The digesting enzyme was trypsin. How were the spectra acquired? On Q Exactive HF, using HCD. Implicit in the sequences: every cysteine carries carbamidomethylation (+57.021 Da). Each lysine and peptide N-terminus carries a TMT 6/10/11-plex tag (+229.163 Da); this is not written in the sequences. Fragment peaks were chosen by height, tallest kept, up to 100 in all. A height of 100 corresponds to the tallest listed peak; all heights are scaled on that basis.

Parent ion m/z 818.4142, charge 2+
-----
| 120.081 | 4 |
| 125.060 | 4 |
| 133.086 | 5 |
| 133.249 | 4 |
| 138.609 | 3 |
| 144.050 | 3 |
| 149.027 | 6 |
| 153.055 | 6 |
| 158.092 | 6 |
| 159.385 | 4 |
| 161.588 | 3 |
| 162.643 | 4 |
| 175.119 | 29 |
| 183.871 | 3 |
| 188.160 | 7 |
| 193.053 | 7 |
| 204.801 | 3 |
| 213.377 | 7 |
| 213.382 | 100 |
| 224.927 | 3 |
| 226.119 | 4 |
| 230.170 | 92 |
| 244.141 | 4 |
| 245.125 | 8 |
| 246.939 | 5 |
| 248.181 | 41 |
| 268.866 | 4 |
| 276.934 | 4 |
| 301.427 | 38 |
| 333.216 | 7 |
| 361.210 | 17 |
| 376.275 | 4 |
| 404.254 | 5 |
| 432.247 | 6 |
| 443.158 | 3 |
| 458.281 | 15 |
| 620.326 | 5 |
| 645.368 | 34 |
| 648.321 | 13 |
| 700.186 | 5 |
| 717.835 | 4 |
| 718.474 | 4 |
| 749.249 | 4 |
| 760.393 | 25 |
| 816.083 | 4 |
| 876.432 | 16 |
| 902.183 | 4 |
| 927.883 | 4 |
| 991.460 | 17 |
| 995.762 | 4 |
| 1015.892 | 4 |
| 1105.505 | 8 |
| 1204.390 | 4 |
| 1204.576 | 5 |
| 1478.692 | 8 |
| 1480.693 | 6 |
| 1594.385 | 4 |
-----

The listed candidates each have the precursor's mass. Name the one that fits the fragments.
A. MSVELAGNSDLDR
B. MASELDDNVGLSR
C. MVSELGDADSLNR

Answer: B (MASELDDNVGLSR).

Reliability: firm, 99%
Explained peaks: 175.119 (y1), 645.368 (y6), 760.393 (y7), 361.210 (b1), 432.247 (b2), 648.321 (b4), 876.432 (b6), 991.460 (b7), 1105.505 (b8), 1204.576 (b9), 158.092 (y1-NH3), 244.141 (y2-H2O), 245.125 (y2-NH3), 333.216 (a1), 404.254 (a2), 620.326 (a4), 230.170 (tag ion)